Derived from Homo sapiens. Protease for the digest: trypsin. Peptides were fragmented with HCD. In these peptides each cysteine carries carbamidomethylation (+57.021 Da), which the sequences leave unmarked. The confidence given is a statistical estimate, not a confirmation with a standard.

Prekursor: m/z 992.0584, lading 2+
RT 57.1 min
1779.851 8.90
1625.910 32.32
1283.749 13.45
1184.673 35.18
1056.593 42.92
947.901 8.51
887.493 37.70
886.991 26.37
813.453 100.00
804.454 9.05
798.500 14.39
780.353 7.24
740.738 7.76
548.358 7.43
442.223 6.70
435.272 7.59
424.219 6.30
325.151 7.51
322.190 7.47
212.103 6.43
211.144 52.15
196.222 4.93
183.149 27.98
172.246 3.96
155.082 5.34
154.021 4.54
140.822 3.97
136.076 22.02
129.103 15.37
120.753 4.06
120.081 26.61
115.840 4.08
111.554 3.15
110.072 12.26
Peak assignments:
322.190 y2
435.272 y3
548.358 y4
798.500 y6
1184.673 y9
1283.749 y10
1625.910 y14
813.453 y14²⁺
886.991 y15²⁺
211.144 b2
1056.593 b10
804.454 y14-H2O²⁺
183.149 a2
155.082 internal PG
110.072 immonium H
120.081 immonium F
887.493 y15²⁺ isotope
Proposed sequence: PLFPGSTVKEELHLIFR - 99%
Mods: none
Molecular formula: C94H147N23O24
Calculated monoisotopic mass: 1982.0989 Da
Precursor mass error: +1.7 ppm
From protein: Cyclin-dependent kinase 18 (CDK18, Q07002)
Protein positions: 339-355
Species: Homo sapiens
Neutral mass: 1982.102 Da
Order taken from the database: P1-L2, P4-T7, K9-E10, L12-H13, F16-R17